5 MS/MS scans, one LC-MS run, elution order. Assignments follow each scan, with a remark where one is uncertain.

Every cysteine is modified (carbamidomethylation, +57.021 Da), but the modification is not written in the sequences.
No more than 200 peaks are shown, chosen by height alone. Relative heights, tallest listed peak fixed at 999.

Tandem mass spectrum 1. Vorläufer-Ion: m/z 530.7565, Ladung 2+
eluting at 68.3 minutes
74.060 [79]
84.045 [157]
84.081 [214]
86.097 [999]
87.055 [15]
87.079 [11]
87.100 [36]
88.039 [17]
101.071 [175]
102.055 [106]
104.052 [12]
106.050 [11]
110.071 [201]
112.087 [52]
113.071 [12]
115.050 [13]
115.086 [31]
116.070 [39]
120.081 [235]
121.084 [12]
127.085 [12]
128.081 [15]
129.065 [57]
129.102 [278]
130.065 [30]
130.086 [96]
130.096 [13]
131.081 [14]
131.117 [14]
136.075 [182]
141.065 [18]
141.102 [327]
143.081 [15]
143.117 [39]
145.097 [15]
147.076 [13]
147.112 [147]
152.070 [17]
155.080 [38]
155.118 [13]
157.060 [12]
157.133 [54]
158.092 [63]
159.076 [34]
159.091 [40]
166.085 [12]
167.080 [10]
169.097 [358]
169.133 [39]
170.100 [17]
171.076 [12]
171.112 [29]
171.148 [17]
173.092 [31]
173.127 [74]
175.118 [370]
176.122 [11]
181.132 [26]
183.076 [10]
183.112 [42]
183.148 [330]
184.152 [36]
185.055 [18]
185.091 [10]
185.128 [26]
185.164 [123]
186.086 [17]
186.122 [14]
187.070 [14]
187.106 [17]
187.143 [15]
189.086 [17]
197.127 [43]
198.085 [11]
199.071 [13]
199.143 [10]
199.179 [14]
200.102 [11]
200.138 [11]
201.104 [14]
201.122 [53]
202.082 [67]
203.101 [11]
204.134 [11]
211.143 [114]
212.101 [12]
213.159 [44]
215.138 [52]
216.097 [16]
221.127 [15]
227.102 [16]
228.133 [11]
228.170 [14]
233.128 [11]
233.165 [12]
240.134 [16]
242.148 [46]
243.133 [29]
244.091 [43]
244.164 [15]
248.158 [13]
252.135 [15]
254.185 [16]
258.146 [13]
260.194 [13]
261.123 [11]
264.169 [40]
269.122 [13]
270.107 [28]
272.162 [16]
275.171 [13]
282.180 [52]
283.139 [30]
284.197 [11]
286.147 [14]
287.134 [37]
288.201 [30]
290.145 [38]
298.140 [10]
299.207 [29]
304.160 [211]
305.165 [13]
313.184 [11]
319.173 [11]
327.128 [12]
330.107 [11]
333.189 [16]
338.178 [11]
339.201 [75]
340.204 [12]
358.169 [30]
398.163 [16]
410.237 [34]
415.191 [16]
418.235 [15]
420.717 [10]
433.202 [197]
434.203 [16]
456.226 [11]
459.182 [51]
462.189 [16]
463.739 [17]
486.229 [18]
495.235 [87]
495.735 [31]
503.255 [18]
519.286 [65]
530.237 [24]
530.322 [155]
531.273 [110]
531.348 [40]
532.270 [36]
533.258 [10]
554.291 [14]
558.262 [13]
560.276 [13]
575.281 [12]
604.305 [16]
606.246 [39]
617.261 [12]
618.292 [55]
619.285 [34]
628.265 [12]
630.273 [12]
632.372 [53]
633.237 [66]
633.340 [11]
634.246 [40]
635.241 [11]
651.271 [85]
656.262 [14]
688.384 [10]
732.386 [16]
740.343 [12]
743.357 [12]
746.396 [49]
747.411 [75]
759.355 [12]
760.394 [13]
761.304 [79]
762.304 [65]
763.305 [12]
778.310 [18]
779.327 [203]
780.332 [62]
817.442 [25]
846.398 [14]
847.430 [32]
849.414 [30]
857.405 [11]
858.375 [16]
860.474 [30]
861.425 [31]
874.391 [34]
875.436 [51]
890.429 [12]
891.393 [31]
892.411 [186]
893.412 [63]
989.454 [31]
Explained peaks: 84.045: imm(E-H2O); 86.097: imm(L/I); 87.100: imm(L/I) iso1; 101.071: imm(Q); 102.055: imm(E); 112.087: imm(R-NH3); 141.102: a2; 158.092: y1-NH3; 159.091: imm(W); 169.097: b2; 170.100: b2 iso1; 175.118: y1; 176.122: y1 iso1; 183.148: internal-PI-CO; 184.152: internal-PI-CO iso1; 211.143: internal-PI; 242.148: internal-IQ; 254.185: a3; 264.169: b3-H2O; 282.180: b3; 286.147: y2-H2O; 287.134: y2-NH3; 304.160: y2; 305.165: y2 iso1; 339.201: internal-PIQ; 340.204: internal-PIQ iso1; 410.237: b4; 415.191: y3-H2O; 433.202: y3; 434.203: y3 iso1; 486.229: y7-H2O²⁺; 495.235: y7²⁺; 495.735: y7²⁺ iso1; 651.271: y4; 779.327: y5; 780.332: y5 iso1; 892.411: y6; 893.412: y6 iso1; 989.454: y7
Putative peptide: APIQW(diox)EER 90%
Mods: dioxidation on W5; Chemical formula: C46H69N13O16; Precursor mass error: -0.1 ppm; Source protein: Isocitrate dehydrogenase [NAD] subunit alpha, mitochondrial (Idh3a, Q9D6R2); Precursor neutral mass: 1059.498 Da

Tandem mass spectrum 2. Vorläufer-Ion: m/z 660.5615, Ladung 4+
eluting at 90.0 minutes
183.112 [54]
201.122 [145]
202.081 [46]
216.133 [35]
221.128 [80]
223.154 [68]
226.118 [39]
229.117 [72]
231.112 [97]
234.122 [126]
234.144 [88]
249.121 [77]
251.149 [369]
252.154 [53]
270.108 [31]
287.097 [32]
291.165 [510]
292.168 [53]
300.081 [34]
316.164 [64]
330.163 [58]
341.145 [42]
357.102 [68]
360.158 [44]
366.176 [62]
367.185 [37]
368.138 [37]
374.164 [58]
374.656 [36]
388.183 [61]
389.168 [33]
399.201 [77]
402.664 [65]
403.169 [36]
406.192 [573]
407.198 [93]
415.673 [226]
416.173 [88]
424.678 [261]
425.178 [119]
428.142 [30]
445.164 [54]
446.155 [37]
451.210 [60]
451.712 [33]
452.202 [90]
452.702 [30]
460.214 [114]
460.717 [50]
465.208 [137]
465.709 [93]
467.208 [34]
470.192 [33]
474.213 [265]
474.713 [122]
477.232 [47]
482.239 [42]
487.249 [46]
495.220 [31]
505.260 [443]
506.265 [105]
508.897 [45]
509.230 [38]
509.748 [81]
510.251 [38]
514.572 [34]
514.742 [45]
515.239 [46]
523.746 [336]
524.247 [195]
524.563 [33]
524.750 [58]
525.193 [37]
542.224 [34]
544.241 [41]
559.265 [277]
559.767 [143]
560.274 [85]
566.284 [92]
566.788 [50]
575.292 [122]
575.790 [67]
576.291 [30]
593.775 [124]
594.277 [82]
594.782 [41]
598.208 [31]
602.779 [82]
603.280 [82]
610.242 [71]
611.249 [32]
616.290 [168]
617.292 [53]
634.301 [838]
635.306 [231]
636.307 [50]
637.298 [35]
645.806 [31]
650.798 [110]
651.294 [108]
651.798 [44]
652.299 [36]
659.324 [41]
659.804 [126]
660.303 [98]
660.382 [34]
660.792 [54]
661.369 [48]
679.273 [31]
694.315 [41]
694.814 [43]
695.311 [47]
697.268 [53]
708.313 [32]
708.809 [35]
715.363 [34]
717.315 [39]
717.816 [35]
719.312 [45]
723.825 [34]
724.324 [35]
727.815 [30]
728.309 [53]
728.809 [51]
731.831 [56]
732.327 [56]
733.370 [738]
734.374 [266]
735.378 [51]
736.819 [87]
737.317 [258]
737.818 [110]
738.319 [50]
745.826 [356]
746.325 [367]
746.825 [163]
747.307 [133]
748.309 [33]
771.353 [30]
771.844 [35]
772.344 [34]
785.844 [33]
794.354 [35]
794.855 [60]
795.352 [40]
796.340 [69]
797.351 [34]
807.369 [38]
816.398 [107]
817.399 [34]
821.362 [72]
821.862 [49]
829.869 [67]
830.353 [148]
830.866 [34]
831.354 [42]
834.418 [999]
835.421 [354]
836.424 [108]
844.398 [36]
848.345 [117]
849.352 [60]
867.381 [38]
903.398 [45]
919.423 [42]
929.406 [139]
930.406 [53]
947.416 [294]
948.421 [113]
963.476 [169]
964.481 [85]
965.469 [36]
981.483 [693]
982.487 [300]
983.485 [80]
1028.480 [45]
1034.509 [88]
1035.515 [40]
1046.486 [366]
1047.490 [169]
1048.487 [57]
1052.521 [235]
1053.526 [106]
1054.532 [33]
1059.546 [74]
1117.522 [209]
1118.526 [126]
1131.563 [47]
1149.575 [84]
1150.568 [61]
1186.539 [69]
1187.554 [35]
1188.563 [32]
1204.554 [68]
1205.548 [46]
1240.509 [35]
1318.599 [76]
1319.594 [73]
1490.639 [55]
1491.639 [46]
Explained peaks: 183.112: internal-TV-H2O; 201.122: internal-TV; 202.081: internal-SN; 216.133: y2-H2O; 221.128: internal-FT-CO; 223.154: a2; 226.118: internal-GPA; 229.117: internal-VE; 231.112: internal-FT-H2O; 234.144: y2; 249.121: internal-FT; 251.149: b2; 252.154: b2 iso1; 270.108: internal-N(deam)GP; 287.097: internal-NN(deam)G; 291.165: y3; 292.168: y3 iso1; 316.164: internal-PAF; 330.163: internal-TVE; 341.145: internal-N(deam)GPA; 366.176: b3; 367.185: y7²⁺; 388.183: y4-H2O; 389.168: y4-NH3; 406.192: y4; 407.198: y4 iso1; 415.673: b7-H2O²⁺; 416.173: b7-H2O²⁺ iso1; 424.678: b7²⁺; 425.178: b7²⁺ iso1; 465.208: b8-H2O²⁺; 465.709: b8-H2O²⁺ iso1; 474.213: b8²⁺; 474.713: b8²⁺ iso1; 477.232: internal-FTVE; 482.239: y9-H2O²⁺; 487.249: y5-H2O; 495.220: b4; 505.260: y5; 506.265: y5 iso1; 514.742: b9-H2O²⁺; 523.746: b9²⁺; 524.247: b9²⁺ iso1; 524.750: b9²⁺ iso2; 559.265: b10²⁺; 559.767: b10²⁺ iso1; 566.284: y11-H2O²⁺; 566.788: y11-H2O²⁺ iso1; 575.292: y11²⁺; 575.790: y11²⁺ iso1; 576.291: y11²⁺ iso2; 593.775: b11-H2O²⁺; 594.277: b11-H2O²⁺ iso1; 594.782: b11-H2O²⁺ iso2; 602.779: b11²⁺; 603.280: b11²⁺ iso1; 610.242: b5; 611.249: b5 iso1; 616.290: y6-H2O; 617.292: y6-H2O iso1; 634.301: y6; 635.306: y6 iso1; 636.307: y6 iso2; 650.798: b12-H2O²⁺; 651.294: b12-H2O²⁺ iso1; 651.798: b12-H2O²⁺ iso2; 652.299: b12-H2O²⁺ iso3; 708.313: b13-H2O²⁺; 708.809: b13-NH3²⁺; 715.363: y7-H2O; 717.315: b13²⁺; 717.816: b13²⁺ iso1; 719.312: a6; 733.370: y7; 734.374: y7 iso1; 735.378: y7 iso2; 736.819: b14-H2O²⁺; 737.317: b14-NH3²⁺; 737.818: b14-NH3²⁺ iso1; 738.319: b14-NH3²⁺ iso2; 745.826: b14²⁺; 746.325: b14²⁺ iso1; 746.825: b14²⁺ iso2; 747.307: b6; 748.309: b6 iso1; 785.844: b15-NH3²⁺; 794.354: b15²⁺; 794.855: b15²⁺ iso1; 795.352: b15²⁺ iso2; 816.398: y8-H2O; 817.399: y8-H2O iso1; 821.362: b16-NH3²⁺; 821.862: b16-NH3²⁺ iso1; 829.869: b16²⁺; 834.418: y8; 835.421: y8 iso1; 836.424: y8 iso2; 848.345: b7; 849.352: b7 iso1; 903.398: b17²⁺; 919.423: a8; 929.406: b8-H2O; 930.406: b8-H2O iso1; 947.416: b8; 948.421: b8 iso1; 963.476: y9-H2O; 964.481: y9-H2O iso1; 981.483: y9; 982.487: y9 iso1; 983.485: y9 iso2; 1028.480: b9-H2O; 1034.509: y10-H2O; 1035.515: y10-H2O iso1; 1046.486: b9; 1047.490: b9 iso1; 1048.487: b9 iso2; 1052.521: y10; 1053.526: y10 iso1; 1054.532: y10 iso2; 1117.522: b10; 1118.526: b10 iso1; 1131.563: y11-H2O; 1149.575: y11; 1150.568: y11 iso1; 1186.539: b11-H2O; 1204.554: b11; 1205.548: b11 iso1; 1318.599: b12; 1319.594: b12 iso1; 1490.639: b14; 1491.639: b14 iso1
Putative peptide: LHDEDHTVVASNN(deam)GPAFTVEVDGSK 95%
Mods: deamidation on N13; Chemical formula: C112H171N31O43; Precursor mass error: +0.8 ppm; Source protein: Propionyl-CoA carboxylase alpha chain, mitochondrial (Pcca, Q91ZA3); Precursor neutral mass: 2638.217 Da

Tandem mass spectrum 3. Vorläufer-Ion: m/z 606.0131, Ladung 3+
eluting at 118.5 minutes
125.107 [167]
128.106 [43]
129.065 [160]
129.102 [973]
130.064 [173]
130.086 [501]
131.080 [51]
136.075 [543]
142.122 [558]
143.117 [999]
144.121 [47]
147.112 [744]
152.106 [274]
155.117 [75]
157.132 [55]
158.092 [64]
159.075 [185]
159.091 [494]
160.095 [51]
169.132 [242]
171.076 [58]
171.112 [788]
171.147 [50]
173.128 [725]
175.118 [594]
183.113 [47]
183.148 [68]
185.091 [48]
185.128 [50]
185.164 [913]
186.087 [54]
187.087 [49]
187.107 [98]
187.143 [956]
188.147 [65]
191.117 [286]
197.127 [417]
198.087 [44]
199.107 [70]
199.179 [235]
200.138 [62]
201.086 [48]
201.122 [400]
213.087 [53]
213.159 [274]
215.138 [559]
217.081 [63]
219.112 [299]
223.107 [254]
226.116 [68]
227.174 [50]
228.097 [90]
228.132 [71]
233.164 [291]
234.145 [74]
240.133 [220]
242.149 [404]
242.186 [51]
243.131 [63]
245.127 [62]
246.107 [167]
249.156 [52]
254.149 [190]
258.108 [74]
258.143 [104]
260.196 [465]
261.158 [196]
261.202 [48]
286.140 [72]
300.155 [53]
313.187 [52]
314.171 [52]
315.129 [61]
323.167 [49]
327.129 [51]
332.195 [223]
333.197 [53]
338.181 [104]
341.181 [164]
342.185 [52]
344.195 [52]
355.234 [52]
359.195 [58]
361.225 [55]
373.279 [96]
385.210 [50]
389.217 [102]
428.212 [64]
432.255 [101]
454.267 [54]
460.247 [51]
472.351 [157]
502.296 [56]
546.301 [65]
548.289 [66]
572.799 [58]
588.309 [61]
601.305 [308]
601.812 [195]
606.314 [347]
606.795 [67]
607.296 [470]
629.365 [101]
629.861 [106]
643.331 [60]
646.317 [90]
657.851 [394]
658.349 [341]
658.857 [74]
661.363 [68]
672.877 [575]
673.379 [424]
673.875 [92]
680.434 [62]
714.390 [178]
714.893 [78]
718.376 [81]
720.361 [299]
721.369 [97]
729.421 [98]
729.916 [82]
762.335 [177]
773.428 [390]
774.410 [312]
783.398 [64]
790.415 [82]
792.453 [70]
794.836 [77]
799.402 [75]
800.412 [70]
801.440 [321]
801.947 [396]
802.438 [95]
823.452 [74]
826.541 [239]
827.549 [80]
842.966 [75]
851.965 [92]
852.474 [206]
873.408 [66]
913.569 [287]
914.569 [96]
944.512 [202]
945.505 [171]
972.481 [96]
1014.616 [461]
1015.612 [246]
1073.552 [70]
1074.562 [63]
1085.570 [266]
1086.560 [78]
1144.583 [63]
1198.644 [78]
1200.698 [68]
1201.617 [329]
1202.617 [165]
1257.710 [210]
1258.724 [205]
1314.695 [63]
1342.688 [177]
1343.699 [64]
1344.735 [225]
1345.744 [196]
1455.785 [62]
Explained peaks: 129.102: y1-H2O; 130.086: y1-NH3; 147.112: y1; 159.091: imm(W); 160.095: imm(W) iso1; 187.143: y3²⁺; 197.127: b2-H2O; 215.138: b2; 228.097: internal-TGS-H2O; 240.133: internal-GSL-H2O; 242.186: y2-H2O; 246.107: internal-TGS; 254.149: b3-H2O; 258.143: internal-GSL; 260.196: y2; 286.140: internal-TSP; 341.181: b4-H2O; 342.185: b4-H2O iso1; 359.195: b4; 373.279: y3; 454.267: b5-H2O; 472.351: y4; 629.365: y11²⁺; 629.861: y11²⁺ iso1; 672.877: y12²⁺; 673.379: y12²⁺ iso1; 673.875: y12²⁺ iso2; 680.434: internal-PK(me)DVIL; 729.421: y13²⁺; 729.916: y13²⁺ iso1; 792.453: y15-H2O²⁺; 801.440: y15²⁺; 801.947: y15²⁺ iso1; 826.541: y7; 827.549: y7 iso1; 842.966: y16-H2O²⁺; 851.965: y16²⁺; 913.569: y8; 914.569: y8 iso1; 972.481: b10-H2O; 1014.616: y9; 1015.612: y9 iso1; 1200.698: y10; 1257.710: y11; 1258.724: y11 iso1; 1344.735: y12; 1345.744: y12 iso1
Putative peptide: LTGSLSGWTSPK(me)DVILK 70%; LTGSLSGWTSPKD(me)VILK 15%
Positional isomers that this scan does not fully resolve.
Source protein: Aconitate hydratase, mitochondrial (Aco2, Q99KI0); Precursor neutral mass: 1815.017 Da

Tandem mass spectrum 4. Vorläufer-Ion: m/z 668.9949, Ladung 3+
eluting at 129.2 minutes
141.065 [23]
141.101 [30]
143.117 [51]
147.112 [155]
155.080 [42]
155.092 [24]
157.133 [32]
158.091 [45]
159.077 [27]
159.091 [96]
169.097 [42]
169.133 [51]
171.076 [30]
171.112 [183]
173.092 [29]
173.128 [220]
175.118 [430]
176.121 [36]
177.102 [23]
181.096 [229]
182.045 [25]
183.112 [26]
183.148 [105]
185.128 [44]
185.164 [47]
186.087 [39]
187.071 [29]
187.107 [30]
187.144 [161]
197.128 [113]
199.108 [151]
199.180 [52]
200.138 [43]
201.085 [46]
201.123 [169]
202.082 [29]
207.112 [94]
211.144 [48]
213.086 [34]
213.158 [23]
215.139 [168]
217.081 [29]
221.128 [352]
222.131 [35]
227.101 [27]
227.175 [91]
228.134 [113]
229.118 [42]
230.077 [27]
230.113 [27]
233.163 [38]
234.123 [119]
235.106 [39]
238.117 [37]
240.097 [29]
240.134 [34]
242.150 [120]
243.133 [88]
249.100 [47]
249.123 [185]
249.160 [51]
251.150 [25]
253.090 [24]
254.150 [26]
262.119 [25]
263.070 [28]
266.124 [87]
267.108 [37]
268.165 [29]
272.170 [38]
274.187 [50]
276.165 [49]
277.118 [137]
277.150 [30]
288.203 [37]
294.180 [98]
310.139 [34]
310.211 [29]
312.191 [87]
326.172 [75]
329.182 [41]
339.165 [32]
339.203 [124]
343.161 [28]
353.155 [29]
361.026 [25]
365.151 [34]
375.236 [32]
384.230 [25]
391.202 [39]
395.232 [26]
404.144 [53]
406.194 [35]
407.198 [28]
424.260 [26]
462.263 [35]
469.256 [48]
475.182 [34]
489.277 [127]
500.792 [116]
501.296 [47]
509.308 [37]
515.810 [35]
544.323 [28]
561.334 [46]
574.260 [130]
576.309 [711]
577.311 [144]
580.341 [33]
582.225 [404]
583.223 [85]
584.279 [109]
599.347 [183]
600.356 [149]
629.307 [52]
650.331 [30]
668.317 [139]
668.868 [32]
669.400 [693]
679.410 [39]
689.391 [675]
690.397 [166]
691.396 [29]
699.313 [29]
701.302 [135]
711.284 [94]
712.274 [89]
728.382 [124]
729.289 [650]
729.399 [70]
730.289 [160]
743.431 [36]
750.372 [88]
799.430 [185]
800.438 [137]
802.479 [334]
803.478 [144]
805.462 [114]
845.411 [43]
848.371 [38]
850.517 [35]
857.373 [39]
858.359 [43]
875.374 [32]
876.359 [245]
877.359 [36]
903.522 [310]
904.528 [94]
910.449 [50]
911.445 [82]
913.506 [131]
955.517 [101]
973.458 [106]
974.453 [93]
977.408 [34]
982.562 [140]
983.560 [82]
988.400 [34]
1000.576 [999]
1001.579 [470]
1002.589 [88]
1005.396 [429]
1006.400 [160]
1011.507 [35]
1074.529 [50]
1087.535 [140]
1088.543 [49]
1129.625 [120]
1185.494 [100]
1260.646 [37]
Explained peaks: 158.091: y1-NH3; 171.112: internal-PT-CO; 173.128: internal-LS-CO; 175.118: y1; 176.121: y1 iso1; 181.096: internal-PT-H2O; 183.112: internal-LS-H2O; 187.144: internal-TL-CO; 197.128: internal-TL-H2O; 199.108: internal-PT; 199.180: internal-LL-CO; 201.123: internal-LS; 202.082: internal-SN; 215.139: internal-TL; 227.101: internal-EP; 227.175: internal-LL; 230.077: internal-GGN(deam); 249.100: b2-NH3; 249.123: internal-FE-CO; 266.124: b2; 276.165: y2; 277.118: internal-FE; 294.180: internal-PTL-H2O; 312.191: internal-PTL; 353.155: b3; 365.151: b7²⁺; 375.236: y3; 489.277: y4; 500.792: y9²⁺; 501.296: y9²⁺ iso1; 576.309: y5; 577.311: y5 iso1; 582.225: b6; 583.223: b6 iso1; 689.391: y6; 690.397: y6 iso1; 691.396: y6 iso2; 701.302: a7; 711.284: b7-H2O; 712.274: b7-NH3; 729.289: b7; 730.289: b7 iso1; 802.479: y7; 803.478: y7 iso1; 848.371: a8; 858.359: b8-H2O; 876.359: b8; 877.359: b8 iso1; 903.522: y8; 904.528: y8 iso1; 977.408: a9; 982.562: y9-H2O; 983.560: y9-H2O iso1; 1000.576: y9; 1001.579: y9 iso1; 1002.589: y9 iso2; 1005.396: b9; 1006.400: b9 iso1; 1129.625: y10; 1185.494: b11-H2O
Putative peptide: HQSGGN(deam)FFEPTLLSNVTR 80%; HQ(deam)SGGNFFEPTLLSNVTR 10%
Positional isomers that this scan does not fully resolve.
Source protein: Succinate-semialdehyde dehydrogenase, mitochondrial (Aldh5a1, Q8BWF0); Precursor neutral mass: 2003.963 Da

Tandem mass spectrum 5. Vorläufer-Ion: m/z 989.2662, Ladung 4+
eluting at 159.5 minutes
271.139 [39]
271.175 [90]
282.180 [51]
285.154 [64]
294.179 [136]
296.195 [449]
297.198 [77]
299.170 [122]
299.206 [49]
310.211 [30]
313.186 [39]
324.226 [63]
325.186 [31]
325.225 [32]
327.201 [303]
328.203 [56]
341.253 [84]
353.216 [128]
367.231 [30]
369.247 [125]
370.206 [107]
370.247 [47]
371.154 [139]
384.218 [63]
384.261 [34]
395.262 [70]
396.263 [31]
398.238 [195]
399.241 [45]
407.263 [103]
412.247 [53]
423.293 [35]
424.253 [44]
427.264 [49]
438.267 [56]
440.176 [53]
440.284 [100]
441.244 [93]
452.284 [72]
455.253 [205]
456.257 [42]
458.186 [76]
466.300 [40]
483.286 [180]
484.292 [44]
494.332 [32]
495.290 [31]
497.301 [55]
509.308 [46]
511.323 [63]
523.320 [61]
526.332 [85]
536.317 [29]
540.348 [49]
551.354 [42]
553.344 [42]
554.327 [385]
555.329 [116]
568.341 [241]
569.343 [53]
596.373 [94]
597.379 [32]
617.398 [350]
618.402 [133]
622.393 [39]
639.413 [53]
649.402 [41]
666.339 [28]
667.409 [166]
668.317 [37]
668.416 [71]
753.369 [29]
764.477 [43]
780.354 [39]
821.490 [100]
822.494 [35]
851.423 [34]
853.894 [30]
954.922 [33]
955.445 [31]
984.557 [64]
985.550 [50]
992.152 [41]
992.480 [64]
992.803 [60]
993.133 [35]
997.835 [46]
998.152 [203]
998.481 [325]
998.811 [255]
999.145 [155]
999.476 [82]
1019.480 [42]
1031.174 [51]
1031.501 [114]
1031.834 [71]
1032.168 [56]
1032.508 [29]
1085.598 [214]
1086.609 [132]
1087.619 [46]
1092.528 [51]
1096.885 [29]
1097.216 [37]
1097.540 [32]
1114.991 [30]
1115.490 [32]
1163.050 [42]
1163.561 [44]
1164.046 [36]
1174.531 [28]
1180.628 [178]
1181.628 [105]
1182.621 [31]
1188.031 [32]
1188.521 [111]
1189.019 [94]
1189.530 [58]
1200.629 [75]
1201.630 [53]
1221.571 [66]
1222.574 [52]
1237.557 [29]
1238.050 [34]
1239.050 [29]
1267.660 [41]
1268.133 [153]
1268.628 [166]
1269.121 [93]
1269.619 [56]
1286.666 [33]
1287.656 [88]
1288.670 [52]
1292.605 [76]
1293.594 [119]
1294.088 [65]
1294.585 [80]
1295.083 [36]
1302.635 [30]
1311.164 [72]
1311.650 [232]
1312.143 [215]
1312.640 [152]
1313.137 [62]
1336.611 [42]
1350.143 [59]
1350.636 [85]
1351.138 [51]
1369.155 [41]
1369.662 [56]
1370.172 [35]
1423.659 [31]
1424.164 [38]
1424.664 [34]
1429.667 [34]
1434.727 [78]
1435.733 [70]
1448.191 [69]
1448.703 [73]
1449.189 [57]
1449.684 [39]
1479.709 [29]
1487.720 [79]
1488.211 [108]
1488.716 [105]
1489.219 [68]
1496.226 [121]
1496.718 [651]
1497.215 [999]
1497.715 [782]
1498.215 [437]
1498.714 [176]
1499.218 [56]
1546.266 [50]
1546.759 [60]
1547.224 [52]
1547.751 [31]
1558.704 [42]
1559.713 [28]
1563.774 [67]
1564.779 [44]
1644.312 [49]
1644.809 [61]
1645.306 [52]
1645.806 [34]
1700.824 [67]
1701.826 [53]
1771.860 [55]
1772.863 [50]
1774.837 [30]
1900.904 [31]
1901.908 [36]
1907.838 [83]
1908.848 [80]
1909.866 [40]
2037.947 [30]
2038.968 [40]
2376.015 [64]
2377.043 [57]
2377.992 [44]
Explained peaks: 294.179: y2; 296.195: internal-VPV; 297.198: internal-VPV iso1; 299.170: internal-AAGV; 313.186: internal-IAAG; 324.226: internal-PII; 325.186: internal-AGVP; 327.201: internal-AIAA; 328.203: internal-AIAA iso1; 341.253: a4; 353.216: internal-GVPV; 369.247: b4; 370.247: b4 iso1; 371.154: internal-PGTD; 395.262: internal-VPVV; 396.263: internal-VPVV iso1; 407.263: y3; 440.284: b5; 458.186: internal-PGTDS; 511.323: b6; 540.348: a7; 568.341: b7; 569.343: b7 iso1; 617.398: y5; 618.402: y5 iso1; 639.413: a8; 649.402: b8-H2O; 667.409: b8; 668.416: b8 iso1; 764.477: b9; 821.490: y7; 822.494: y7 iso1; 984.557: y8; 998.152: y27³⁺; 998.481: y27³⁺ iso1; 998.811: y27³⁺ iso2; 999.145: y27³⁺ iso3; 1019.480: y17²⁺; 1031.174: y28³⁺; 1031.501: y28³⁺ iso1; 1031.834: y28³⁺ iso2; 1032.168: y28³⁺ iso3; 1085.598: y9; 1086.609: y9 iso1; 1087.619: y9 iso2; 1163.050: y20²⁺; 1163.561: y20²⁺ iso1; 1200.629: y10; 1201.630: y10 iso1; 1268.133: y22²⁺; 1268.628: y22²⁺ iso1; 1269.121: y22²⁺ iso2; 1269.619: y22²⁺ iso3; 1287.656: y11; 1302.635: y23-H2O²⁺; 1311.650: y23²⁺; 1312.143: y23²⁺ iso1; 1312.640: y23²⁺ iso2; 1313.137: y23²⁺ iso3; 1369.155: y24²⁺; 1369.662: y24²⁺ iso1; 1370.172: y24²⁺ iso2; 1434.727: y12; 1435.733: y12 iso1; 1448.191: y26²⁺; 1448.703: y26²⁺ iso1; 1487.720: y27-H2O²⁺; 1488.211: y27-H2O²⁺ iso1; 1488.716: y27-H2O²⁺ iso2; 1489.219: y27-H2O²⁺ iso3; 1496.718: y27²⁺; 1497.215: y27²⁺ iso1; 1497.715: y27²⁺ iso2; 1498.215: y27²⁺ iso3; 1546.266: y28²⁺; 1546.759: y28²⁺ iso1; 1563.774: y13; 1564.779: y13 iso1; 1644.312: y30²⁺; 1644.809: y30²⁺ iso1; 1645.306: y30²⁺ iso2; 1645.806: y30²⁺ iso3; 1700.824: y14; 1701.826: y14 iso1; 1771.860: y15; 1772.863: y15 iso1; 1900.904: y16; 1901.908: y16 iso1; 2037.947: y17
Putative peptide: AIAIAAGVPVVPGTDSPISSLHEAHEFSN(deam)TYGFPIIFK 99%
Mods: deamidation on N29; Chemical formula: C184H277N43O54; Precursor mass error: +2.7 ppm; Source protein: Pyruvate carboxylase (Pcx, Q3T9S7); Precursor neutral mass: 3953.036 Da

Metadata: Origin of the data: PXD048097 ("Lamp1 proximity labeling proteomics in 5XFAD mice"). Biological source: Mus musculus. Recorded for this sample: treatment: proximity labeling with Lamp1 bait. The proteins were cleaved with trypsin. Setup: Q Exactive, HCD.